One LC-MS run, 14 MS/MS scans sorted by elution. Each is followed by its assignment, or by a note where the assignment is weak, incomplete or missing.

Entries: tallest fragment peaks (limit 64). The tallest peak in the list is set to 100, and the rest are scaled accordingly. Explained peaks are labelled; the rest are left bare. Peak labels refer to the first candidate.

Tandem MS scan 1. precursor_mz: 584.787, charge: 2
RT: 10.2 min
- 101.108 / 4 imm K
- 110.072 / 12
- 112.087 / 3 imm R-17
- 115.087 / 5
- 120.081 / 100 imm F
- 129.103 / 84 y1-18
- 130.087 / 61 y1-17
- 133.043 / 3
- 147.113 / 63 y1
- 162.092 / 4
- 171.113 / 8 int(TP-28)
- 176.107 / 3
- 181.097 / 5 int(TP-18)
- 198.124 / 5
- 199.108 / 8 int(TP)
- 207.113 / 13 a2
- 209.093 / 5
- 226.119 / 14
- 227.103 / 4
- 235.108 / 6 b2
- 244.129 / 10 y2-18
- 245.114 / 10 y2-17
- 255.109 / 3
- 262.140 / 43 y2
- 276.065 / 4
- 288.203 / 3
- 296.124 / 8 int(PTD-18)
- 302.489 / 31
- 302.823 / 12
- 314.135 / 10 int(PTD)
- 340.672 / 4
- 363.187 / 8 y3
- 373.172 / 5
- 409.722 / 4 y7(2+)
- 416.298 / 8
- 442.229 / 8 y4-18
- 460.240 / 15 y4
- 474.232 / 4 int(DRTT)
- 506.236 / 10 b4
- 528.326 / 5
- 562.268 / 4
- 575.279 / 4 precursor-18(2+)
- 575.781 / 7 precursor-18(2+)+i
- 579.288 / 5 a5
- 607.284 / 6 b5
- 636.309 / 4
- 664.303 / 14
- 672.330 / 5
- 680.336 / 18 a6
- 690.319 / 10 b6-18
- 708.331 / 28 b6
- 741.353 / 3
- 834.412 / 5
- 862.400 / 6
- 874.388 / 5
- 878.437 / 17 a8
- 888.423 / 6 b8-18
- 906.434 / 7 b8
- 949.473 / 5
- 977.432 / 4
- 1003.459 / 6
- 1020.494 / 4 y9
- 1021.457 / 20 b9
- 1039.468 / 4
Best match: FSDRTTPTDK via the M+1 peak (very strong)
Protein: Sterol carrier protein 2 (Scp2, P32020); Position in protein: 133-142

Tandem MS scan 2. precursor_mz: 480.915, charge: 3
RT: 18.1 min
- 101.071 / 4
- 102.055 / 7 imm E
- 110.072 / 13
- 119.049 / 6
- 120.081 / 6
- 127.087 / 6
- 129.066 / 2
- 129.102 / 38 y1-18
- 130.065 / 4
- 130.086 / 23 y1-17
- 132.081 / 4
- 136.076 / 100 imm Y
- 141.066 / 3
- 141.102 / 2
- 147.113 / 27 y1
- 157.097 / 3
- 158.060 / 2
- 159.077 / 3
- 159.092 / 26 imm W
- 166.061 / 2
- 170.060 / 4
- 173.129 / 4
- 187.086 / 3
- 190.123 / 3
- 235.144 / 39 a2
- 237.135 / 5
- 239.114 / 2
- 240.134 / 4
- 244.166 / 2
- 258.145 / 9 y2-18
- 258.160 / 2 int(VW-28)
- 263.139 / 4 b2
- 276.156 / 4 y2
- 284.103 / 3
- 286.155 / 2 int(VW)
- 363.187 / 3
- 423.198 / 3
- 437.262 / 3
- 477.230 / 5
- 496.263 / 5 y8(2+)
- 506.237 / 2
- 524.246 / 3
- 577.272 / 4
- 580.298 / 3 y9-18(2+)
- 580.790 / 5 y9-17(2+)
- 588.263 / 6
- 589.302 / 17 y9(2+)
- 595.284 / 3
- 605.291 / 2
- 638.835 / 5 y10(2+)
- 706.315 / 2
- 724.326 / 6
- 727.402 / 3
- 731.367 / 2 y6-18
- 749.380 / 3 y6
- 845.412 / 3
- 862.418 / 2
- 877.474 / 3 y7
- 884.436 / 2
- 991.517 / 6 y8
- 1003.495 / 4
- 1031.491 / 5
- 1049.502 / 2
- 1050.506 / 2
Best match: YVWNKRESTEK via the M+1 peak (very strong)
Protein: Small ribosomal subunit protein mS29 (Dap3, Q9ER88); Position in protein: 201-211

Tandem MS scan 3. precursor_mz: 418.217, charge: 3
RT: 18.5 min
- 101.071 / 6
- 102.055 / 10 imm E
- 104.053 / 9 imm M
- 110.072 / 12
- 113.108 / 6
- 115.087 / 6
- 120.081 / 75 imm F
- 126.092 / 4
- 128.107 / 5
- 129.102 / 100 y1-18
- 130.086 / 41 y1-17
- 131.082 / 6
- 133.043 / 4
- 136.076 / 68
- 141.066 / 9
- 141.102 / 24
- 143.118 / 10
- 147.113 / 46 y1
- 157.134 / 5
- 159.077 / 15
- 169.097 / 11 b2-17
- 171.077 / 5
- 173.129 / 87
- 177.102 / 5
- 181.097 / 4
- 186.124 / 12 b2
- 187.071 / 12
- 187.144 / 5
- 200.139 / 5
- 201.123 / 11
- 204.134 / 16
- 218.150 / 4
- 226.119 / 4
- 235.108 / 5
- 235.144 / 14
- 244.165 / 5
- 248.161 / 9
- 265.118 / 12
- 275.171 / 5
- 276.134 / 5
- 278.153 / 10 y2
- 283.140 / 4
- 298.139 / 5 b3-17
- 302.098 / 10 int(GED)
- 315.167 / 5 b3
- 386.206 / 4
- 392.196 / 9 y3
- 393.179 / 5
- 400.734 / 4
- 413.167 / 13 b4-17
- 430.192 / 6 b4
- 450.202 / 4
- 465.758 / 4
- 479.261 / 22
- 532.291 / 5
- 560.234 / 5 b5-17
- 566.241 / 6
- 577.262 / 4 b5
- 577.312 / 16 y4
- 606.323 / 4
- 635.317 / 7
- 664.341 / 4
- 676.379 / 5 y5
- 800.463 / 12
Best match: KGEDFVK(+57.02)NMK (moderate)

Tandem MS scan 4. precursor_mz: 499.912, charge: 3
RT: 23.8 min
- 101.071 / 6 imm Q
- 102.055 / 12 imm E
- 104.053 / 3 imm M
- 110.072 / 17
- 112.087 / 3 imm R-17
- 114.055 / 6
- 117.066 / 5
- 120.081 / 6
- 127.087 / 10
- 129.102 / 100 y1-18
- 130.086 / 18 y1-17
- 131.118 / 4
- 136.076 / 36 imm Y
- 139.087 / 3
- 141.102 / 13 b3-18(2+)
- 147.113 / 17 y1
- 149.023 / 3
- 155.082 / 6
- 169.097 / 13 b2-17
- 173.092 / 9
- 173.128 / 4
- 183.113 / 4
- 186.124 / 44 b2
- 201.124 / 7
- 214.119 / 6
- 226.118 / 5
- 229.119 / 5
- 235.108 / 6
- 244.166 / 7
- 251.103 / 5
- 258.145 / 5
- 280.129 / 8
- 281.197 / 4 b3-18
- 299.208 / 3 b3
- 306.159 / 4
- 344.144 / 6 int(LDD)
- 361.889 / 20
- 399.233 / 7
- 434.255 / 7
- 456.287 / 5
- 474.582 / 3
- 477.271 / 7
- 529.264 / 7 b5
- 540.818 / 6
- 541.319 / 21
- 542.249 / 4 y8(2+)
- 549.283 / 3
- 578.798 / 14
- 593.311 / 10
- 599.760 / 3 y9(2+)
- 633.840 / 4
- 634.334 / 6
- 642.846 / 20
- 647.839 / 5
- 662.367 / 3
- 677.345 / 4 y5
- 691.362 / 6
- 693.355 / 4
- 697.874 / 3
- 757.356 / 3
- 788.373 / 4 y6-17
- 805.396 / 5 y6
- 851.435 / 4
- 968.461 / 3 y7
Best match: GKLDDYQERMNK via the M+1 peak (very strong)
Protein: Caprin-1 (Caprin1, Q60865); Position in protein: 71-82

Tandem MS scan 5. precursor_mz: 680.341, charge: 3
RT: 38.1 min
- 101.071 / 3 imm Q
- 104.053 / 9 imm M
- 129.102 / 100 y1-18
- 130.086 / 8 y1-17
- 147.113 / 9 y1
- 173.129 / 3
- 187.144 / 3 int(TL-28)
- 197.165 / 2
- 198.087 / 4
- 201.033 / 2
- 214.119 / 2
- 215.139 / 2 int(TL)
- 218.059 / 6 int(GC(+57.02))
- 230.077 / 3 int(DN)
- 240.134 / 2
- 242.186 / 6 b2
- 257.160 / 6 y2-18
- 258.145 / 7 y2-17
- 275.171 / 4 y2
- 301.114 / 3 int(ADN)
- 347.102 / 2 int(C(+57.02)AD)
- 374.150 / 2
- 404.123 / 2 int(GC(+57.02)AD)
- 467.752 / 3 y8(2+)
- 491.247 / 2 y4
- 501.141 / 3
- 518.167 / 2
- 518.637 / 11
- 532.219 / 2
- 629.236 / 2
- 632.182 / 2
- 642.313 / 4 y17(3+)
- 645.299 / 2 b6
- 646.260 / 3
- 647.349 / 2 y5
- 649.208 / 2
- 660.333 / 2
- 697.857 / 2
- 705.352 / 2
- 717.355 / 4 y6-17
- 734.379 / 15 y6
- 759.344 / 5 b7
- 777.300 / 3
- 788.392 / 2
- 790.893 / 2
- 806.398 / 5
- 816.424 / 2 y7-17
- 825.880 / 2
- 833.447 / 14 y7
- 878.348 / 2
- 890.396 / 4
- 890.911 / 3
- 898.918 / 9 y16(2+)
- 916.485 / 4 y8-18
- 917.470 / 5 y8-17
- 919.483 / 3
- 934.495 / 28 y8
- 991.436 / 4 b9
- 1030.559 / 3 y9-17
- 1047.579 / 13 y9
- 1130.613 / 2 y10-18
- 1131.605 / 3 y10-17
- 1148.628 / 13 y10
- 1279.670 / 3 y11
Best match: IKGC(+57.02)ADNMTLTVSRSEQK via the M+1 peak (very strong)
Protein: PDZ and LIM domain protein 1 (Pdlim1, O70400); Position in protein: 70-87

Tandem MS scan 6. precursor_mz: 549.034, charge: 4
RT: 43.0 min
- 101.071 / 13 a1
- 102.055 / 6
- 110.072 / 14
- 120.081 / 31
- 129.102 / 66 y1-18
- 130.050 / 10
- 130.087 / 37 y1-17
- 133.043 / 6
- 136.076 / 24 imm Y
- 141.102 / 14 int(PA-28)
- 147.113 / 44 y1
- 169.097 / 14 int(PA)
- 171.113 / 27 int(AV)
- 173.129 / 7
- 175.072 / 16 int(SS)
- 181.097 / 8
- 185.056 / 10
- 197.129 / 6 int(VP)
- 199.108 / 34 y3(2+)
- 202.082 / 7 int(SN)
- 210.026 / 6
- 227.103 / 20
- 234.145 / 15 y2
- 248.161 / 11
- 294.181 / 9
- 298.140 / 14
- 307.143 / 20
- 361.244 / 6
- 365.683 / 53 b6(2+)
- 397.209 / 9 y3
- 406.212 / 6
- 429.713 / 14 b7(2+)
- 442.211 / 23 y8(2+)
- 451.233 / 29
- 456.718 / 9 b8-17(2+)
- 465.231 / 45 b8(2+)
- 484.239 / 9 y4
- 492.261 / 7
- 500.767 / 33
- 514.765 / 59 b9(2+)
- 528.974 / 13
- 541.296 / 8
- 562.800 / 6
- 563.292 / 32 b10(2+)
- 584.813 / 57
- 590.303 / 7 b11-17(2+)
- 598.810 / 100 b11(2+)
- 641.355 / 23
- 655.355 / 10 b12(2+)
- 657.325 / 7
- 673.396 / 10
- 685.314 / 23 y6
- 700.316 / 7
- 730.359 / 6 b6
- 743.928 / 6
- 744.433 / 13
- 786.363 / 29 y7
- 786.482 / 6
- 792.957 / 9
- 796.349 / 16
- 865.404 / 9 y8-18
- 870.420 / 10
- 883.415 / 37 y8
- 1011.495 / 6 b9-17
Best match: QRRSSDQAVPAIPTSNSYSK via the M+1 peak (very strong)
Protein: Serine/threonine-protein kinase MARK2 (Mark2, Q05512); Position in protein: 405-424

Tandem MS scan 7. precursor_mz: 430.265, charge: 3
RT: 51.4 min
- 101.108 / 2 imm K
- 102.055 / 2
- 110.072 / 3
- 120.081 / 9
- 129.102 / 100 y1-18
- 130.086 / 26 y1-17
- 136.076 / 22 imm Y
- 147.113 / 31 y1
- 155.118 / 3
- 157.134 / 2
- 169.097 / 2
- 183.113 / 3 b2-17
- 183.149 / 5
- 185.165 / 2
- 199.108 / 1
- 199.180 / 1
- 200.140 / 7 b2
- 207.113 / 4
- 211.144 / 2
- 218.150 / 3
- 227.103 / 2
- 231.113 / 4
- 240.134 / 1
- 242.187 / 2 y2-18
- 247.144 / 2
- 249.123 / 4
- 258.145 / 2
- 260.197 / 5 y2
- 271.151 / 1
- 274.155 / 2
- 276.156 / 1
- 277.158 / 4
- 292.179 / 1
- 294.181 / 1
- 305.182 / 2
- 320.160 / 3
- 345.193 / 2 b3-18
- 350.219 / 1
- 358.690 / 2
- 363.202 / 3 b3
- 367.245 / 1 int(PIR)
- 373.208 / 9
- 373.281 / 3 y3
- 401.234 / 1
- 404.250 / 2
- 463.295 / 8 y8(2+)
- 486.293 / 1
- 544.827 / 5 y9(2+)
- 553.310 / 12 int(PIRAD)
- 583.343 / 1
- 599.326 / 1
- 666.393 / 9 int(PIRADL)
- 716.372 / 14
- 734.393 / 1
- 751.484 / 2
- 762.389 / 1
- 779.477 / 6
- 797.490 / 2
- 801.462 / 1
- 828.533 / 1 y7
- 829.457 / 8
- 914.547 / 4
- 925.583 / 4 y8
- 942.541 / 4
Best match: AKYPIRADLLK via the M+1 peak (very strong)
Protein: Deoxyribose-phosphate aldolase (Dera, Q91YP3); Position in protein: 75-85

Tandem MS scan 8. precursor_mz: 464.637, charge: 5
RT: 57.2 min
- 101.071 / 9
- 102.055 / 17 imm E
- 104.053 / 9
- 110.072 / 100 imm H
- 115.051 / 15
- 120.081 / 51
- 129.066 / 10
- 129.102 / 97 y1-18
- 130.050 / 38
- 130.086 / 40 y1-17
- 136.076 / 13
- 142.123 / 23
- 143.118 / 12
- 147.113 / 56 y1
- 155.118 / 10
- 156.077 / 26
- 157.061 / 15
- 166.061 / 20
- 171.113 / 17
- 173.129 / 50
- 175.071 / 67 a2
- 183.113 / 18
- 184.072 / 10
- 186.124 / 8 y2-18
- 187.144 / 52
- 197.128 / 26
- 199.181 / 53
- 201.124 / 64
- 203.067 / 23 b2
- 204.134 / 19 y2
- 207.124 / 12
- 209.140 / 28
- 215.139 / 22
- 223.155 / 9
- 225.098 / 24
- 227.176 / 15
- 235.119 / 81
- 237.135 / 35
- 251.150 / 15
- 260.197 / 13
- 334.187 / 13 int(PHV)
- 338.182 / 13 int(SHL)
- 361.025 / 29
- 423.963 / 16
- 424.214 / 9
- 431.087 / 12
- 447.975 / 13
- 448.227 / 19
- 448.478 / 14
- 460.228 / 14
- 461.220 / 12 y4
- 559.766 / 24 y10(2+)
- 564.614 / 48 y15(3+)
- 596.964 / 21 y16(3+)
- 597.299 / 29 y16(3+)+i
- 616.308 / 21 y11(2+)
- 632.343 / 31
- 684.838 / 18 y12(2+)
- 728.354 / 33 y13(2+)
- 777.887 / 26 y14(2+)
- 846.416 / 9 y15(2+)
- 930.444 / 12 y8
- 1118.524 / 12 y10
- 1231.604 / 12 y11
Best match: DSLITPHVSHLSTPRESPC(+57.02)GK via the M+1 peak (very strong)
Protein: E3 SUMO-protein ligase RanBP2 (Ranbp2, Q9ERU9); Position in protein: 2283-2303

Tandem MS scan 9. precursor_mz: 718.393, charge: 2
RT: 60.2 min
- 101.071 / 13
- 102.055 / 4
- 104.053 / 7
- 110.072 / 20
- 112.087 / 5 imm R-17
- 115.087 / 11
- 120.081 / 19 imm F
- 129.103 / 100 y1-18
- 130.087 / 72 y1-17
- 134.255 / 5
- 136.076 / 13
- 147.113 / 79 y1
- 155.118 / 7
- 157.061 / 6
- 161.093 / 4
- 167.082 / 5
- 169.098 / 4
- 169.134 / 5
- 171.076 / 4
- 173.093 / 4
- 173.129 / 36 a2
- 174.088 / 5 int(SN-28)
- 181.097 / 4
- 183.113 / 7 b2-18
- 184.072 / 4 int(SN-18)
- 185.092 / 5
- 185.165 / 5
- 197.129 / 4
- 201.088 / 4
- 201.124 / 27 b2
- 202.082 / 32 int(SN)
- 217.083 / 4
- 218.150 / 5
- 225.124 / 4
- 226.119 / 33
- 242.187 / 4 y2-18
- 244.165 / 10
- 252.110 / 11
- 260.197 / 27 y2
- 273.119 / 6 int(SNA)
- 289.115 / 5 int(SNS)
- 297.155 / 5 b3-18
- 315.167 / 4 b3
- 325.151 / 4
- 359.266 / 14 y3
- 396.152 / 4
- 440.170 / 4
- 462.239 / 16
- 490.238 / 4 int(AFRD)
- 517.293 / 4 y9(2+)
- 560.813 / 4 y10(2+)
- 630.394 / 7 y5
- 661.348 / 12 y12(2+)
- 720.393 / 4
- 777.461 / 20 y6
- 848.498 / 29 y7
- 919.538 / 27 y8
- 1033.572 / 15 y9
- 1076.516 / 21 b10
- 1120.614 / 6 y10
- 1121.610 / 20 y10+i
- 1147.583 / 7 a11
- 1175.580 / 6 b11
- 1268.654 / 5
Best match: LSNSNAAFRDVLK via the M+1 peak (very strong)
Protein: Rho guanine nucleotide exchange factor 16 (Arhgef16, Q3U5C8); Position in protein: 395-407

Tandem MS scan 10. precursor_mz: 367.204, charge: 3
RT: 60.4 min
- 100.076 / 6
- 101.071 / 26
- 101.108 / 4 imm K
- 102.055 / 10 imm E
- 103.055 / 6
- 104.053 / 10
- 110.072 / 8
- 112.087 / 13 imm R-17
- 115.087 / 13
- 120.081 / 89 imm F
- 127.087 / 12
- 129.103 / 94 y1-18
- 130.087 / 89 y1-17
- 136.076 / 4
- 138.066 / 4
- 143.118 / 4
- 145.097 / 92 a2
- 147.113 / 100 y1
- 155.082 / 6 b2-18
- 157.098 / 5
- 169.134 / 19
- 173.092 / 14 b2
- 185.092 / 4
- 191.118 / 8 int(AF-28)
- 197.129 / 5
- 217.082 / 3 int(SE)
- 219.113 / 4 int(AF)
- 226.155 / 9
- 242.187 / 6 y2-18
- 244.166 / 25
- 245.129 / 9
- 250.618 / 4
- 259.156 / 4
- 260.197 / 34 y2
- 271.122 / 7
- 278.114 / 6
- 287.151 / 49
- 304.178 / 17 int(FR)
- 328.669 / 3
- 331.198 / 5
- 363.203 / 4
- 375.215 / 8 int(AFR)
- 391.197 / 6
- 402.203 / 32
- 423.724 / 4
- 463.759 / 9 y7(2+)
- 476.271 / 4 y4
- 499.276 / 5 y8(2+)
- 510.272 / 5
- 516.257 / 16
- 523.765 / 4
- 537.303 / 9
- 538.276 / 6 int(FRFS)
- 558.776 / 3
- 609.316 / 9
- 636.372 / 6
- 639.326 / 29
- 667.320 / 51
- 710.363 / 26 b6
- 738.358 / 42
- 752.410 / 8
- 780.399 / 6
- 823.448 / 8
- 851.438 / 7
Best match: TAFRFSELK via the M+1 peak (very strong)
Protein: TBC1 domain family member 8B (Tbc1d8b, A3KGB4); Position in protein: 367-375

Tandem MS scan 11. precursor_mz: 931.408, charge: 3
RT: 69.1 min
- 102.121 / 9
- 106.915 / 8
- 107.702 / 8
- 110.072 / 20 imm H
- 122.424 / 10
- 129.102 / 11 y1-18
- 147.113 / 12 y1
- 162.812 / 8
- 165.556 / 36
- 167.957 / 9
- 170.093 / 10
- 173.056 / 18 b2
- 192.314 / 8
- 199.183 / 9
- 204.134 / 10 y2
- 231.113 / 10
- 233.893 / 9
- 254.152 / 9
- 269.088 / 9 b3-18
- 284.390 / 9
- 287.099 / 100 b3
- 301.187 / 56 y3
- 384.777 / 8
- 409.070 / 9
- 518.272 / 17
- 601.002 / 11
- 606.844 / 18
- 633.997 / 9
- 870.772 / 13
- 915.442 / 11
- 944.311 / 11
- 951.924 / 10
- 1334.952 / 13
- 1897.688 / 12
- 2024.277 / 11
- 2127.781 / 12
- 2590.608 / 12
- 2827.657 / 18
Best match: DGNMVEENPYRQLPC(+57.02)NC(+57.02)HGSMPGK via the M+2 peak (very weak); alternatively DGNMVEENPYRQLPC(+57.02)N(+0.98)C(+57.02)HGSMPGK via the M+1 peak (very weak); alternatively DGNMVEENPYRQ(+0.98)LPC(+57.02)NC(+57.02)HGSMPGK via the M+1 peak (very weak)

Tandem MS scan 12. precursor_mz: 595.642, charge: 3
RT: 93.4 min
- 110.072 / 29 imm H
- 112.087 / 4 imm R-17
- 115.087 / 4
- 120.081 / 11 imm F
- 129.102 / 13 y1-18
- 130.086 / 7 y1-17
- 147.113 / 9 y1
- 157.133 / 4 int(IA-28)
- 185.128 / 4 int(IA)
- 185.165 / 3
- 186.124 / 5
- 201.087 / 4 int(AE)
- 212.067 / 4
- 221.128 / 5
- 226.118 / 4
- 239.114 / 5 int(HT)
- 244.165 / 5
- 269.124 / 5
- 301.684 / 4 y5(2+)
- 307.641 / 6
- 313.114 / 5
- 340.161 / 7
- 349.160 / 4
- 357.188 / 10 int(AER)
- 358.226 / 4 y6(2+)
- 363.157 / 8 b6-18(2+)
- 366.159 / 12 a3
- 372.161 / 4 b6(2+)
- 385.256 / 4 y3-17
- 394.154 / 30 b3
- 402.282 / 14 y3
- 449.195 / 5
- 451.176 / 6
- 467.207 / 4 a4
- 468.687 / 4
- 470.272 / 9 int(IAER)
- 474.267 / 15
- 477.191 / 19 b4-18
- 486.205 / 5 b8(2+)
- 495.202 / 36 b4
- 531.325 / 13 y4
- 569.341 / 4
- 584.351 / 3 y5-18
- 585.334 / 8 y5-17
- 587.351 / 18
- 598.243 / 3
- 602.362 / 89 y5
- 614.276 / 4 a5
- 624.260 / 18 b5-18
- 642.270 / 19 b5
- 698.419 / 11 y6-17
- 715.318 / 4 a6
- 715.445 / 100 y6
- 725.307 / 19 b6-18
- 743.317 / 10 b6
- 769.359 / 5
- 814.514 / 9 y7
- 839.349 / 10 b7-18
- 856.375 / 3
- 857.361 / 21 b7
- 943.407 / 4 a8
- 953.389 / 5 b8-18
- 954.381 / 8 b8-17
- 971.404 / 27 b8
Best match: C(+39.99)LHTFTNNVIAERVK (moderate)

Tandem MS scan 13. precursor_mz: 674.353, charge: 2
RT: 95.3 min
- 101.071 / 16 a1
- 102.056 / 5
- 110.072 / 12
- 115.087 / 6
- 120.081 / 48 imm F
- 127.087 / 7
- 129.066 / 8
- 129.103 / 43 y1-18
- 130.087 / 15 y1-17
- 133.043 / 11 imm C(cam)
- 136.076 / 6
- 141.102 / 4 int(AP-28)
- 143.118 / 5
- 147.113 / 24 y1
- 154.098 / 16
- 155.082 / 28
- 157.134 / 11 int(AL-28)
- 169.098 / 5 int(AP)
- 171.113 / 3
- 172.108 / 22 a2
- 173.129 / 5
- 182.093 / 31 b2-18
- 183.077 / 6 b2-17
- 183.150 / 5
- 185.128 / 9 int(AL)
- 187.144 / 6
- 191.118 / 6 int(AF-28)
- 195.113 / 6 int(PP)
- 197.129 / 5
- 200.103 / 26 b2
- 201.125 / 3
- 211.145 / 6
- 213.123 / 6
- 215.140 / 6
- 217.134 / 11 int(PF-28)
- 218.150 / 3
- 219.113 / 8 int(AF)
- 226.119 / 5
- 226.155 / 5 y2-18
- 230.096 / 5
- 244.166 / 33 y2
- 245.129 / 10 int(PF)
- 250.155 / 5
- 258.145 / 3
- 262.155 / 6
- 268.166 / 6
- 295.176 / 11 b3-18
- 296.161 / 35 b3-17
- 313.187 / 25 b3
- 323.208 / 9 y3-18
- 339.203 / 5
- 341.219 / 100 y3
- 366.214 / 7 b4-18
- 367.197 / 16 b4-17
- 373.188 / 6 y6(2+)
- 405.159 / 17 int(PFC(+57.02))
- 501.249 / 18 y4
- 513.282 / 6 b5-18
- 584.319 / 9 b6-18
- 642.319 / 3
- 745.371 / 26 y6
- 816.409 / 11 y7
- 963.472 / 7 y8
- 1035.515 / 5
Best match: QALAFAPFC(+57.02)PPK via the M+1 peak (very strong)
Protein: Histone-lysine N-methyltransferase KMT5C (Kmt5c, Q6Q783); Position in protein: 437-448

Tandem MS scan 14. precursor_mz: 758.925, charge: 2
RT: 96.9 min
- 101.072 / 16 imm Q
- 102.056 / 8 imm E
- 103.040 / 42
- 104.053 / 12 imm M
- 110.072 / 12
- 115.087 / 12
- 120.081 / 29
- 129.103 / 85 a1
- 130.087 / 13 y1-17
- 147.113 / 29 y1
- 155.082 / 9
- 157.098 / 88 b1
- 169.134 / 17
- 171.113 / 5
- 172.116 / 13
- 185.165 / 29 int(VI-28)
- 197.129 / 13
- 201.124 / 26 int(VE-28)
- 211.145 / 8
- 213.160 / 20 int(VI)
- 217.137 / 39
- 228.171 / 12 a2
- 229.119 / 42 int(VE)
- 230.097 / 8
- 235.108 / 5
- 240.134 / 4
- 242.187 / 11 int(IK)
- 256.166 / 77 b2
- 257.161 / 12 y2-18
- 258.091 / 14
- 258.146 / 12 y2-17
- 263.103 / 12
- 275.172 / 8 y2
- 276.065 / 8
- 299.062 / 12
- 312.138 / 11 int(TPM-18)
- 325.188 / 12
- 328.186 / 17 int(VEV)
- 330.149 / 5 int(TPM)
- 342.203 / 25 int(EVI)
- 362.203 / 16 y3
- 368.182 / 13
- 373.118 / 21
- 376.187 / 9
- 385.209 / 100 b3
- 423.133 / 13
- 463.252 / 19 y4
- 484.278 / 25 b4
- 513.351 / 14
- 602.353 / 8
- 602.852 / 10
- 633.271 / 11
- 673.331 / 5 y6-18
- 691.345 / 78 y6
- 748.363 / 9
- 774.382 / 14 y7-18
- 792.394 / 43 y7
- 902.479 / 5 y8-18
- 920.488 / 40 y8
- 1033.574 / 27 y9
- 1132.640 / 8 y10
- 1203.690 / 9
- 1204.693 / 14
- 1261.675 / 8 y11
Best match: (+43.01)-LVEVIKTPMTSQK (strong)
Protein: Hydroxyacyl-coenzyme A dehydrogenase, mitochondrial (Hadh, Q61425); Position in protein: 180-192

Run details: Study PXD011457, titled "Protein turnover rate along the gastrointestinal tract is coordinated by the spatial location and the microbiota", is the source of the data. Biological source: Mus musculus. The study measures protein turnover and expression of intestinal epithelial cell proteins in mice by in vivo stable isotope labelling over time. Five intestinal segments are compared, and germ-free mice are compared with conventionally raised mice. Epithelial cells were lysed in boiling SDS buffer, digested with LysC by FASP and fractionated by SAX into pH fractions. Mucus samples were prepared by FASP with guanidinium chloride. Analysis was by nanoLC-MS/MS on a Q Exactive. The sample: fraction: SAX fraction pH 11. The peptide ions were fragmented by HCD.